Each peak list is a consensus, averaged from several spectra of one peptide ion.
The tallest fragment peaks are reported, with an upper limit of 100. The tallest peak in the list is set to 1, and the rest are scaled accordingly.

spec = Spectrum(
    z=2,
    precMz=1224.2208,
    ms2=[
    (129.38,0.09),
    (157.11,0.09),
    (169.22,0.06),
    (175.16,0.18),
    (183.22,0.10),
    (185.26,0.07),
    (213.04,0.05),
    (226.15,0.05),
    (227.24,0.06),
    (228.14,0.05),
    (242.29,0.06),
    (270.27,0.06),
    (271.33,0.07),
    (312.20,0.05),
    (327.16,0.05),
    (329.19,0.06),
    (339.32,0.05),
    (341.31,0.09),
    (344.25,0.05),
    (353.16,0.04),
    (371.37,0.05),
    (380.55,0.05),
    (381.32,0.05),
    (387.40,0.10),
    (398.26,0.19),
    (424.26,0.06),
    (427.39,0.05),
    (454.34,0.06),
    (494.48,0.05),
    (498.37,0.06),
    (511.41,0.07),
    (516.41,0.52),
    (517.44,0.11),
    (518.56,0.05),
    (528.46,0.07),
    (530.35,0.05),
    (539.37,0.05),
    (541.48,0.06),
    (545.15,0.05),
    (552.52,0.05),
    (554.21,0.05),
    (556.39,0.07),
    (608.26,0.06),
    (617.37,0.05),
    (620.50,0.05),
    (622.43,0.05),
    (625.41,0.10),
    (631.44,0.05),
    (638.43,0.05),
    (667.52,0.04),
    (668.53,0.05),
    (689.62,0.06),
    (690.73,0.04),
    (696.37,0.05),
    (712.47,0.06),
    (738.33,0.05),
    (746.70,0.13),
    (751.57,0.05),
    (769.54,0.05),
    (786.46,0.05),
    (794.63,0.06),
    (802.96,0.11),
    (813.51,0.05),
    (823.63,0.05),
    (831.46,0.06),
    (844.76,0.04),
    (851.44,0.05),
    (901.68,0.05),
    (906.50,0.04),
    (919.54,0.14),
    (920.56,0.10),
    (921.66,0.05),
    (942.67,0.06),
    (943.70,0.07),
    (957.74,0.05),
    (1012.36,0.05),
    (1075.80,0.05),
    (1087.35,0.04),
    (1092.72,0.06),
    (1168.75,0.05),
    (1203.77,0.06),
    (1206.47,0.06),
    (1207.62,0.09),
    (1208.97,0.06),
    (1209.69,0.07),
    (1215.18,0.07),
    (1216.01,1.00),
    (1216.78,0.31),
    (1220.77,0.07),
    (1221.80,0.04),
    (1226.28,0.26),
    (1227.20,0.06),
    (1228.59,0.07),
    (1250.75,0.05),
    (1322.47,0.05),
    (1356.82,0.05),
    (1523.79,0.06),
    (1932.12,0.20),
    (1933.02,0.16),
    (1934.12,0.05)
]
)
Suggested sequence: RQIINSGPIIASQLLLVDEVIR [99%]
Chemical formula: C109H191N31O32; Theoretical neutral mass: 2446.4271 Da
Peak labels: y1 +R 175.16 | y3 +VI 387.40 | y4 +E 516.41 | y5 +D 631.44 | b3 +RQI 398.26 | b4 +I 511.41 | b5 +N 625.41 | b7 +SG 769.54 | b10 +PII 1092.72 | b12 +AS 1250.75 | b14++ +QL 746.70 | b15++ +L 802.96 | b18 +LVD 1932.12 | y1-H2O 157.11 | y2-H2O 270.27 | y4-H2O 498.37 | b3-NH3 381.32 | b4-NH3 494.48 | b7-H2O 751.57 | b10-NH3 1075.80 | y4 iso1 517.44 | b18 iso1 1933.02

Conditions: This one is from Zea mays. Fragmentation method: HCD. Fragments were measured at unit resolution, so match them within 0.5 m/z.